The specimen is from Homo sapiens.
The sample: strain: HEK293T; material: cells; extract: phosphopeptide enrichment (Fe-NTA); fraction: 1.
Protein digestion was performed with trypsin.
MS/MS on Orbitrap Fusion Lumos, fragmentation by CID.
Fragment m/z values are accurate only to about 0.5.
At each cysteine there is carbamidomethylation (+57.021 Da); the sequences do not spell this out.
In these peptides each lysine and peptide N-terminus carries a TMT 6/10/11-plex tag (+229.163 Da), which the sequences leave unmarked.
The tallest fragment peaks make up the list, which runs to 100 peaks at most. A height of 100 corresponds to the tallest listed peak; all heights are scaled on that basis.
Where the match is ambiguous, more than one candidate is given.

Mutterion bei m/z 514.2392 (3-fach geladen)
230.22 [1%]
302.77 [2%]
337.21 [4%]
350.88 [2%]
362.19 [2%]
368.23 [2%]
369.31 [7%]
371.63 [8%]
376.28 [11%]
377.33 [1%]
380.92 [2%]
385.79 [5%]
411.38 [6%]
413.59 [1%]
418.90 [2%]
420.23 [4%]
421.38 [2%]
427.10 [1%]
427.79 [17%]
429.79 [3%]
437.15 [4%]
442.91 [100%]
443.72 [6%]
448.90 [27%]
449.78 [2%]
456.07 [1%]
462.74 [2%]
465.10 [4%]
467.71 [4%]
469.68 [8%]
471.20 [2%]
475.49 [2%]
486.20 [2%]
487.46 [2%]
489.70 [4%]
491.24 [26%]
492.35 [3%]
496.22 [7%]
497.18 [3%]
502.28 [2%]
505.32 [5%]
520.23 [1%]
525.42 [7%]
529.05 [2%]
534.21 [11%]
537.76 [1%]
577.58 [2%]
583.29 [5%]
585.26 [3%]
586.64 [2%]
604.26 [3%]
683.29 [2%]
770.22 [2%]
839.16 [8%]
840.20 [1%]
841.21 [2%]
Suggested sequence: SAS[Phospho]QSS[Phospho]LDK - low; or S[Phospho]ASQSS[Phospho]LDK - very low
The peaks do not settle the modification site.
Protein match: C-Jun-amino-terminal kinase-interacting protein 4 (SPAG9, O60271)
Neutral mass: 1539.696 Da
Explained peaks under the best match:
376.28 y1
491.24 y2
429.79 y5++
683.29 b4
770.22 b5
585.26 b4-H3PO4
839.16 b6-H3PO4
420.23 b6-H3PO4++
534.21 b8-H3PO4++
377.33 y1 M+1
492.35 y2 M+1
840.20 b6-H3PO4 M+1